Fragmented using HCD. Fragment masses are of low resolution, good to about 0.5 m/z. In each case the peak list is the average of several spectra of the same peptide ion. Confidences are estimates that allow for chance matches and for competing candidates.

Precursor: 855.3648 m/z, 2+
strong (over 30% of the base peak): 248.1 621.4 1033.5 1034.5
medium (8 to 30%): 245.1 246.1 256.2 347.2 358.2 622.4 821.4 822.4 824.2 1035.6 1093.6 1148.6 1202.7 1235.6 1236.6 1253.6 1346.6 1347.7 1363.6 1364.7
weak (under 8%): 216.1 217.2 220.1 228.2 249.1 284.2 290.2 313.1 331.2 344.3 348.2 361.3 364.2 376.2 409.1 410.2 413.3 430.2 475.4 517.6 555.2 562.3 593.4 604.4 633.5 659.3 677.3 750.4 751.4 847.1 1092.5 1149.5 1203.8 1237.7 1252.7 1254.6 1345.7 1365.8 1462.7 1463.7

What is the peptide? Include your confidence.
SC(cam)VQSDPDAEPYWR (prob. 99%)

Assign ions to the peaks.
ion	m/z
a2	220.1
b2	248.1
y2-NH3	344.3
b3	347.2
y2	361.3
b4	475.4
b5	562.3
y4-NH3	604.4
y4	621.4
y4 M+1	622.4
b6-H2O	659.3
b6	677.3
y5	750.4
y5 M+1	751.4
y6	821.4
y6 M+1	822.4
y8	1033.5
y8 M+1	1034.5
y9	1148.6
y9 M+1	1149.5
y10	1235.6
y10 M+1	1236.6
y11-H2O	1345.7
y11-NH3	1346.6
y11-NH3 M+1	1347.7
y11	1363.6
y11 M+1	1364.7
y12	1462.7
y12 M+1	1463.7